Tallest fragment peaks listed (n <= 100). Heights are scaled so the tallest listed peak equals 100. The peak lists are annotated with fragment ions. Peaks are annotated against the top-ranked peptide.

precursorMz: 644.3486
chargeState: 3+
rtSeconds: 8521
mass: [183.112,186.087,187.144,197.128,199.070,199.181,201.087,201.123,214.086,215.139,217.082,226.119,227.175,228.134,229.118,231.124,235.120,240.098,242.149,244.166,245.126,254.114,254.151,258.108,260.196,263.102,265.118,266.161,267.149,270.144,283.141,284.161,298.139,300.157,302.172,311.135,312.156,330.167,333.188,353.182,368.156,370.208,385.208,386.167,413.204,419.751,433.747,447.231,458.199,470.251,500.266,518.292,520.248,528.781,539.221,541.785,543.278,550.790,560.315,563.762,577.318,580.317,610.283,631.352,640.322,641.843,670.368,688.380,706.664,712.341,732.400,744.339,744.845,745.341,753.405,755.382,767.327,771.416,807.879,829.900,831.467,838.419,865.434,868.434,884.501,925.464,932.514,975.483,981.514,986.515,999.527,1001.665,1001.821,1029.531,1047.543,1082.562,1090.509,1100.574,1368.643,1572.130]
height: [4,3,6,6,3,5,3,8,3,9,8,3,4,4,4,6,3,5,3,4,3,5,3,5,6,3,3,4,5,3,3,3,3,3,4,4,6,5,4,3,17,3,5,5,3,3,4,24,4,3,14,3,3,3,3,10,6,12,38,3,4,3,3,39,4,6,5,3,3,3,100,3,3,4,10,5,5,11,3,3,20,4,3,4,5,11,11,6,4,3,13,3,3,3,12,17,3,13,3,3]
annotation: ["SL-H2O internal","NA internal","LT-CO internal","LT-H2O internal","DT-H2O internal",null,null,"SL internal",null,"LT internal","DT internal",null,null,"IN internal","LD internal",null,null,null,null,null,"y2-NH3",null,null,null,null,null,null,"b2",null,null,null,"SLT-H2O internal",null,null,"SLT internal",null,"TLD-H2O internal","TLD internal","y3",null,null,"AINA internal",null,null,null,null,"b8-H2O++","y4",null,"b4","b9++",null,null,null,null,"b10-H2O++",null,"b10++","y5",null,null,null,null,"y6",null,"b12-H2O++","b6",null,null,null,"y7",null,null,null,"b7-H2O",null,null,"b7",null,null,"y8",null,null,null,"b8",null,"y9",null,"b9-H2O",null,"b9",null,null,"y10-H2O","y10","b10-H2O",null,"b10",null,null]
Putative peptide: KHGFSLTLDTVTAINASR (confidence 0.99)
Mods: none
Molecular formula: C84H139N25O27
Theoretical neutral mass: 1930.0272 Da
Precursor error: -1.7 ppm
Backbone bonds with an ion: 12 of 17
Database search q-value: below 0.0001
Protein's organism: Chlorobaculum tepidum
Observed mass: 1930.024 Da
Residues the ladder does not order: K1-H2, G3-F4, S5-L6, A16-R18

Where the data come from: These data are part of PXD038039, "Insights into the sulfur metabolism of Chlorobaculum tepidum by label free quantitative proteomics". Species: Chlorobaculum tepidum TLS. Recorded for this sample: material: whole cell lysate; time: 20 hours post incubation. Digested with trypsin. The fragments were produced by HCD.